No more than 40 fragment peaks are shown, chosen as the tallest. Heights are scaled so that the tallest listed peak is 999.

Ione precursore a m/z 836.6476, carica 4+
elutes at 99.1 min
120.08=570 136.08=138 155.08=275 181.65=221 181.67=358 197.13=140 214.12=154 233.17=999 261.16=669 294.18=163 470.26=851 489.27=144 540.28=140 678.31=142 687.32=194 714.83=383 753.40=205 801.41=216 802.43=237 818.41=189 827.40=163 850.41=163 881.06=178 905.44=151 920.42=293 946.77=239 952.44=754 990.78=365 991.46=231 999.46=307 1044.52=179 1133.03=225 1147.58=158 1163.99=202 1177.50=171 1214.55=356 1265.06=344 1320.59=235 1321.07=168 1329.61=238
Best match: LFLDPTQTYSC[Carbamidomethyl]AHFEREDMTLEEAQIAK
Probability: 90%
Close rivals: none in contention
Modifications: carbamidomethylation on C11 | Elemental formula: C146H223N37O49S2 | Calculated monoisotopic mass: 3342.5537 Da | Bonds covered: 7 of 27 | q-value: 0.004 | Stretches of unproven order: L1-F2, P5-Q7, S10-H13, F14-K28
Identified fragments:
120.08 Imm-F
136.08 Imm-Y
233.17 a2
261.16 b2
489.27 b4
678.31 internal PTQTYS
905.44 y15++
952.44 y24+++
990.78 y25+++
1133.03 y19++
1214.55 y20++
1265.06 y21++
1320.59 y22-NH3++

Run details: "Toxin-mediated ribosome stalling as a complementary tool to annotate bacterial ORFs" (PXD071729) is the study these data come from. The specimen is from Mycobacterium tuberculosis H37Rv. Proteolysis was carried out with trypsin. The mass spectrometer was Orbitrap Eclipse.